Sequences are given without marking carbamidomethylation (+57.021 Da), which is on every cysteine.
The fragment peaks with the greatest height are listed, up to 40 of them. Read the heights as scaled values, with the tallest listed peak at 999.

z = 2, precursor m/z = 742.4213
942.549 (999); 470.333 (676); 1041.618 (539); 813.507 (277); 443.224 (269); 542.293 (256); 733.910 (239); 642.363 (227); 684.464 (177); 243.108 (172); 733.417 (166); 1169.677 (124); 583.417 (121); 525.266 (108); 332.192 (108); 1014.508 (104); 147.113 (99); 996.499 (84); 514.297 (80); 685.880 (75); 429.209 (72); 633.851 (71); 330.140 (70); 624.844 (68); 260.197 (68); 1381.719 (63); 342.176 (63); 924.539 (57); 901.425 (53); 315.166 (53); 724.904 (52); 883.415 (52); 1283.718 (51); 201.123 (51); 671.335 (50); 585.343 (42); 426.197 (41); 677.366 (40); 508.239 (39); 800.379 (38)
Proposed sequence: LSNQVEETLPLLK
How sure: confident
Runners-up: none
Precursor error: -0.9 ppm
Matched intensity: 94%
Assigned peaks:
147.113,y1
201.123,b2
243.108,NQ internal
260.197,y2
315.166,b3
330.140,SNQ internal
342.176,NQV internal
426.197,b4-17
429.209,SNQV internal
443.224,b4
470.333,y4
514.297,a5
525.266,b5-17
542.293,b5
583.417,y5
585.343,y10(2+)
633.851,y11-17(2+)
642.363,y11(2+)
671.335,b6
677.366,y12-17(2+)
684.464,y6
685.880,y12(2+)
733.417,prec-18(2+)
733.910,prec-17(2+)
800.379,b7
813.507,y7
883.415,b8-18
901.425,b8
924.539,y8-18
942.549,y8
996.499,b9-18
1014.508,b9
1041.618,y9
1169.677,y10
1283.718,y11

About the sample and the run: Recorded for this sample: run type: standard. Fragmentation was carried out by HCD. Origin: chemical peptide synthesis.